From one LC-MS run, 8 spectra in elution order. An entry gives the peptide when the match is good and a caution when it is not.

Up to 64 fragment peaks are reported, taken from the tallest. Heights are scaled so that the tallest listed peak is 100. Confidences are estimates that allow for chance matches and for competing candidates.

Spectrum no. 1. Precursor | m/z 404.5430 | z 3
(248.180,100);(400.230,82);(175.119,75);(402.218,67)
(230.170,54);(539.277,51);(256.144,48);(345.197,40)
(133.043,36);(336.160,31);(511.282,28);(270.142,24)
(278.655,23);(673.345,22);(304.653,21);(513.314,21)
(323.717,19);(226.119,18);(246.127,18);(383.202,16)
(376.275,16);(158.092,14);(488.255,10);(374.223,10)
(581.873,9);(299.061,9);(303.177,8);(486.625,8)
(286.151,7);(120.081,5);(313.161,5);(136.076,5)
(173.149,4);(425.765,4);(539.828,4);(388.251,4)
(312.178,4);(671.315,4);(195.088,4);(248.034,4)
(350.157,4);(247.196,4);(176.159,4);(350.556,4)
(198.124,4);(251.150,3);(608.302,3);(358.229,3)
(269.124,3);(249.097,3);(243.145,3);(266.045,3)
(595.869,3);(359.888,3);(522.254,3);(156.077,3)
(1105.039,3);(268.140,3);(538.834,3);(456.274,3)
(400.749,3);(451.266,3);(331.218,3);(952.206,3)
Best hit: (+229.16)-N(+0.98)GHC(+57.02)IPQR (99%)
What each peak is:
imm C(cam)	133.04
y1-NH3	158.09
y1	175.12
internal GH	195.09
internal PQ-CO	198.12
internal PQ	226.12
tag ion	230.17
b3^2+	270.14
y2-NH3	286.15
y2	303.18
b1	345.20
b4^2+	350.16
a2	374.22
y3-NH3	383.20
y3	400.23
b2	402.22
a3	511.28
y4	513.31
b3-NH3	522.25
b3	539.28
y5	673.35

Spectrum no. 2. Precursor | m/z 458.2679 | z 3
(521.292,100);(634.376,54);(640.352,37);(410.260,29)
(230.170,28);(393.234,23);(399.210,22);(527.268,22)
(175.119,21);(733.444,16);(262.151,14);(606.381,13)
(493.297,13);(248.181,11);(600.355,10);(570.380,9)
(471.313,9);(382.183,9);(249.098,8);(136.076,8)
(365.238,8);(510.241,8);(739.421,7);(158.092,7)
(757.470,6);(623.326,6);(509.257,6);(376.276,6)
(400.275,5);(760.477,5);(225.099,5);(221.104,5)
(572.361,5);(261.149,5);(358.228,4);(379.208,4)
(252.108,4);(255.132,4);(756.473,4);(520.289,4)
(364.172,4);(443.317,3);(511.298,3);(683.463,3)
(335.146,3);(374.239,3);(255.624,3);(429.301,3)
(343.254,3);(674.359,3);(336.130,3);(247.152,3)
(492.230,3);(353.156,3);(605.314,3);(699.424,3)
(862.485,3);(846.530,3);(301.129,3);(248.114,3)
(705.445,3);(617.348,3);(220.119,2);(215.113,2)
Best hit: (+229.16)-YQLVLQHSR (99%)
What each peak is:
imm Y	136.08
y1-NH3	158.09
y1	175.12
internal HS	225.10
tag ion	230.17
y4-H2O^2+	255.13
y4-NH3^2+	255.62
y2	262.15
internal QHS-H2O	335.15
internal QHS	353.16
a1	365.24
internal LQH	379.21
y3-NH3	382.18
b1	393.23
y3	399.21
a2	493.30
y4-H2O	509.26
y4-NH3	510.24
b2	521.29
y4	527.27
a3	606.38
b3-NH3	617.35
y5-NH3	623.33
b3	634.38
y5	640.35
a4	705.45
b4	733.44
y6	739.42
b5	846.53

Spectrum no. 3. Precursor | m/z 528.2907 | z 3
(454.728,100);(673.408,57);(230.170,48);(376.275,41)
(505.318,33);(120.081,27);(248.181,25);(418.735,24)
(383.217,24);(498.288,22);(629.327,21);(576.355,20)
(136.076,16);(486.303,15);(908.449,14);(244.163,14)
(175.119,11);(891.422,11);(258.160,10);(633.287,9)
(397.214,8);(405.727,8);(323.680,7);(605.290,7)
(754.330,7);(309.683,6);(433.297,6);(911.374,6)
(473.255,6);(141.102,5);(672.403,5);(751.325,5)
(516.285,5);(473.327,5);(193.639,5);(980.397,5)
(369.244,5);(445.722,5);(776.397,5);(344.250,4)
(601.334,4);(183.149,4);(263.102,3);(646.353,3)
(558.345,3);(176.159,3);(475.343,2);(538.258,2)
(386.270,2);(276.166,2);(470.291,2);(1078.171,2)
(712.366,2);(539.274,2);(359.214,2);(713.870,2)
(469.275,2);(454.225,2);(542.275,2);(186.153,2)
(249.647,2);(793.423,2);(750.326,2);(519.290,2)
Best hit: (+229.16)-REMFDPAEK(+229.16) isolated at M+2 (99%)
What each peak is:
imm F	120.08
b1^2+	193.64
tag ion	230.17
b2-NH3^2+	249.65
b2^2+	258.16
internal FD	263.10
b3^2+	323.68
y1	376.28
b1	386.27
b4^2+	397.21
b5-H2O^2+	445.72
b5^2+	454.73
b2-NH3	498.29
y2	505.32
y3-H2O	558.35
y3	576.36
b3-NH3	629.33
b3	646.35
y4	673.41
b4-NH3	776.40
b4	793.42
b5-NH3	891.42
b5	908.45

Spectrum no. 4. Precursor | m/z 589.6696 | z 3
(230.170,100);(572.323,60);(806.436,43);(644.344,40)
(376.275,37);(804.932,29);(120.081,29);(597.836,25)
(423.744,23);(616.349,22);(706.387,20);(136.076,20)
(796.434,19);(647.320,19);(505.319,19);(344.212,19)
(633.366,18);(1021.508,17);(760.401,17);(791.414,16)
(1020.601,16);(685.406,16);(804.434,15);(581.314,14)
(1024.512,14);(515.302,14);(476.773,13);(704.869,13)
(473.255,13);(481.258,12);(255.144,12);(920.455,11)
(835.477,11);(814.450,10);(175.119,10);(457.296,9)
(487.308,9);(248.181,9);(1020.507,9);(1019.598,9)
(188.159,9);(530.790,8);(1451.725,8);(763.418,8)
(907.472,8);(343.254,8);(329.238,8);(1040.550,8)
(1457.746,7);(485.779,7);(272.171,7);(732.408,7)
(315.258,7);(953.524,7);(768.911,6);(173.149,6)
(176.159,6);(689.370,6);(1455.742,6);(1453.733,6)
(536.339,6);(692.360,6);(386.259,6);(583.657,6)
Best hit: (+229.16)-NLDLERYQEK(+229.16) isolated at M+1 (99%)
What each peak is:
imm Y	136.08
tag ion	230.17
b1	344.21
y1	376.28
b2	457.30
y5^2+	476.77
b6^2+	485.78
y2-H2O	487.31
y2	505.32
b3	572.32
precursor-NH3^3+	583.66
y7^2+	597.84
y3-NH3	616.35
b4	685.41
y4	796.43
b5	814.45
b6-NH3	953.52

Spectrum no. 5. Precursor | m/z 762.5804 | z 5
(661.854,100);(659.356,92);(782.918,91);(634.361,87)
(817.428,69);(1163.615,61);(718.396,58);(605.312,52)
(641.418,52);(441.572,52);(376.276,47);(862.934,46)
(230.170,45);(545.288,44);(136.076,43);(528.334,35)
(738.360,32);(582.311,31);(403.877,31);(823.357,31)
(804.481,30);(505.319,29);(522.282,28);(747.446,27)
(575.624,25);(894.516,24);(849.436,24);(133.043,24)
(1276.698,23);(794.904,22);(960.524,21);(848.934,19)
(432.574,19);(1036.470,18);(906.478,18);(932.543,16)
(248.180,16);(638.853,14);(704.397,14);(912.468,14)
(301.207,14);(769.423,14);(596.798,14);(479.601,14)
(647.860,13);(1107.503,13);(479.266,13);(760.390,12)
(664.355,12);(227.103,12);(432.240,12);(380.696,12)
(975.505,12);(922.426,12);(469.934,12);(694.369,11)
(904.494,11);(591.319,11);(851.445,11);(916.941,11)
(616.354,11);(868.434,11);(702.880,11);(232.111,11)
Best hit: (+229.16)-AAATDHRQELIEC(+57.02)VANSDEQLGEM(+15.99)FLEEK(+229.16) isolated at M+1 (85%) / something unlisted (15%)
What each peak is:
imm C(cam)	133.04
tag ion	230.17
b1	301.21
y1	376.28
b9^3+	403.88
b10^3+	441.57
b11^3+	479.27
b11^3+ M+1	479.60
y2	505.32
b12^3+	522.28
b13^3+	575.62
b9-NH3^2+	596.80
b9^2+	605.31
y3-H2O	616.35
y3	634.36
b5	659.36
b10^2+	661.85
b11^2+	718.40
y4	747.45
b12^2+	782.92
b13^2+	862.93
y5	894.52
b14^2+	912.47
y8-CH4SO	1163.62
y9-CH4SO	1276.70

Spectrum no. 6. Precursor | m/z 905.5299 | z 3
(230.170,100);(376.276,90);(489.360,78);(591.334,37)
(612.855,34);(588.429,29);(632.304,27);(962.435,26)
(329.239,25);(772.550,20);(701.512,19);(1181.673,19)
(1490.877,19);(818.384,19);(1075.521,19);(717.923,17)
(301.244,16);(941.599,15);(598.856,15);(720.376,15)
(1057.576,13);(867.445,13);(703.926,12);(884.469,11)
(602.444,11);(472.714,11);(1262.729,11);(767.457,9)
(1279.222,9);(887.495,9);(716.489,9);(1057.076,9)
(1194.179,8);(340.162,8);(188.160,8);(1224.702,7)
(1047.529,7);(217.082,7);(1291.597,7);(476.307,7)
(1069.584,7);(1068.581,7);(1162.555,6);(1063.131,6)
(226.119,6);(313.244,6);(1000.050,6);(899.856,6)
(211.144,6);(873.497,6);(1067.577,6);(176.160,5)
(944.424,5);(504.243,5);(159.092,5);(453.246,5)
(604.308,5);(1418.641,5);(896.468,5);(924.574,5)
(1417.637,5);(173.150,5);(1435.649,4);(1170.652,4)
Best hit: (+229.16)-VFDEFK(+229.16)PLVE(-18.01)EPQNLIK(+229.16) (45%) / (+229.16)-VFDEFK(+229.16)PLVEE(-18.01)PQNLIK(+229.16) (45%)
Positional isomers that this scan does not fully resolve.
What each peak is under the best match:
internal PL	211.14
internal PQ	226.12
tag ion	230.17
a1	301.24
b1	329.24
internal PQN	340.16
y1	376.28
internal PQNL	453.25
b2	476.31
y2	489.36
b3	591.33
y3	602.44
b6^2+	612.86
y4	716.49
b8^2+	717.92
b4	720.38
b9^2+	767.46
b5	867.45
b11^2+	887.50
precursor-NH3^3+	899.86
y12^2+	924.57
y6	941.60
b13^2+	1000.05
b14^2+	1057.08
b14^2+ M+1	1057.58
y8	1181.67
b6	1224.70
y9-H2O	1262.73
y11	1490.88

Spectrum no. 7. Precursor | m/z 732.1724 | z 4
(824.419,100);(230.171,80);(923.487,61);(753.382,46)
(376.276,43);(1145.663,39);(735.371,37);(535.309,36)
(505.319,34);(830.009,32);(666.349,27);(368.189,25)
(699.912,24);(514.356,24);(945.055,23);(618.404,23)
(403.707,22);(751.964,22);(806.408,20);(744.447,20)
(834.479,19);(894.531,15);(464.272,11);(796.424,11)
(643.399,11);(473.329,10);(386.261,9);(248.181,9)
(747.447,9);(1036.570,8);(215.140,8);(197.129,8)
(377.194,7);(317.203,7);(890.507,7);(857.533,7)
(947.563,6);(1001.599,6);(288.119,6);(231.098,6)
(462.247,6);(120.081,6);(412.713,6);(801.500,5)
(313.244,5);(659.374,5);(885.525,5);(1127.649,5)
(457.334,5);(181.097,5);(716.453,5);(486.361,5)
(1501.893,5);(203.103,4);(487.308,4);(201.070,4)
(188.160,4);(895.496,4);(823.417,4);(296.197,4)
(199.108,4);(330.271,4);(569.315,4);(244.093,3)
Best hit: (+229.16)-SFAMSAVITEGVK(+229.16)PTLSELEK(+229.16) isolated at M+1 (99%)
What each peak is:
imm F	120.08
internal PT-H2O	181.10
internal IT-H2O	197.13
internal PT	199.11
internal TE-CO	203.10
internal IT	215.14
tag ion	230.17
internal TE	231.10
internal TEG	288.12
b1	317.20
y1	376.28
internal VK(+229.16)	457.33
b2	464.27
y2-H2O	487.31
y2	505.32
internal GVK(+229.16)	514.36
b3	535.31
y3	618.40
internal EGVK(+229.16)	643.40
b4	666.35
b5-H2O	735.37
y4	747.45
y9^2+	751.96
b5	753.38
a6	796.42
y10^2+	801.50
b6-H2O	806.41
b6	824.42
y11^2+	830.01
y5	834.48
y12-H2O^2+	885.53
b13^2+	890.51
y12^2+	894.53
a7	895.50
b7	923.49
y13^2+	945.06
y6	947.56
y14^2+	1001.60
b8	1036.57
y8-H2O	1127.65
y8	1145.66

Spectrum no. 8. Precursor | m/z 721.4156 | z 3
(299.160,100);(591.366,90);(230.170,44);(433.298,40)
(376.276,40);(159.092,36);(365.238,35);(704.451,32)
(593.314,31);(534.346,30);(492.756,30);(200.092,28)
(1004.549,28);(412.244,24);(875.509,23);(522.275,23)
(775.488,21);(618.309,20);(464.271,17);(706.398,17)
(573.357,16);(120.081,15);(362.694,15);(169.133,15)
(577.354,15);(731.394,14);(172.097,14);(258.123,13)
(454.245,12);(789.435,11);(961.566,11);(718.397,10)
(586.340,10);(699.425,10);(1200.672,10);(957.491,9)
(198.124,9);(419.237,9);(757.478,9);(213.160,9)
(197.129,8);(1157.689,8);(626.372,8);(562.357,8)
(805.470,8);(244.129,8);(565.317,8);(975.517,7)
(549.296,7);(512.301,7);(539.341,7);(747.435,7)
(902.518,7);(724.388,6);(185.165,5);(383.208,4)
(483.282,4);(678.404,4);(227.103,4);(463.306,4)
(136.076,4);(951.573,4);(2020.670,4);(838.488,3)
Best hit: (+229.16)-DLEHLM(+15.99)LLIGELYK(+229.16) isolated at M+1 (75%) / something unlisted (25%)
What each peak is:
imm Y	136.08
tag ion	230.17
b4^2+	362.69
y1	376.28
b5^2+	419.24
b6^2+	492.76
y2	539.34
b7^2+	549.30
b4	724.39
y5	838.49
y6	951.57

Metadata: Species: Homo sapiens. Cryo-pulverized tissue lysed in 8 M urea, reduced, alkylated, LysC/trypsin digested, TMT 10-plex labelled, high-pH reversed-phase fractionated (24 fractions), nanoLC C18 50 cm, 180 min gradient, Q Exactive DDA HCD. The proteins were cleaved with trypsin. The spectra come from Q Exactive, and fragmentation was by HCD.